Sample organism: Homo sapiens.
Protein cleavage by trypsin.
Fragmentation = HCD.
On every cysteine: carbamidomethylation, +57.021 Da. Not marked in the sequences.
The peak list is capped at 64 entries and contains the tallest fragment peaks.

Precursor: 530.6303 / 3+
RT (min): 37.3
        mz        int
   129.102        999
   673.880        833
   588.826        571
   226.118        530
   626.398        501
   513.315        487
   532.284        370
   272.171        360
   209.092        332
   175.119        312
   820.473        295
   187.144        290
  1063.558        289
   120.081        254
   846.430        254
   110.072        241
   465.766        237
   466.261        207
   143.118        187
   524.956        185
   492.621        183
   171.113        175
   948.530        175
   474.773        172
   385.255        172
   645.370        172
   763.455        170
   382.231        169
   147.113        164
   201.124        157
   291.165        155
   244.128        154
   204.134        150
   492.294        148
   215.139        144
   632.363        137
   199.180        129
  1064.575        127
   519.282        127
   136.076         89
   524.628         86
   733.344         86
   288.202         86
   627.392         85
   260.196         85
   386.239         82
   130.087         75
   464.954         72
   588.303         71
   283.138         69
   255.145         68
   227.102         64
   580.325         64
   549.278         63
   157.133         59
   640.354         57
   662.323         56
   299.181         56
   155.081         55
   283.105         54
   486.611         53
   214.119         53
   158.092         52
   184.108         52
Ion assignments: 175.119: y1; 272.171: y2; 385.255: y3; 513.315: y4; 626.398: y5; 763.455: y6; 382.231: y6 2+; 820.473: y7; 948.530: y8; 474.773: y8 2+; 1063.558: y9; 532.284: y9 2+; 588.826: y10 2+; 645.370: y11 2+; 673.880: y12 2+; 244.128: b2; 158.092: y1-NH3; 255.145: y2-NH3; 466.261: y8-NH3 2+; 226.118: b2-H2O; 227.102: b2-NH3; 283.138: b3-H2O; 524.628: prec-H2O 3+; 524.956: prec-NH3 3+; 143.118: internal GI-CO; 171.113: internal GI; 492.294: internal HIQL; 110.072: H immonium
Match: DKGIIDQGHIQLPR
Conf.: secure, 99%
Modifications: none | Formula: C69H116N22O21 | Theoretical neutral mass: 1588.8685 Da | Precursor error: +0.3 ppm | Share of listed intensity explained: 58% | Bonds covered: 12 of 13 | Protein match: Trinucleotide repeat-containing gene 6C protein (TNRC6C, Q9HCJ0) | Neutral mass: 1588.869 Da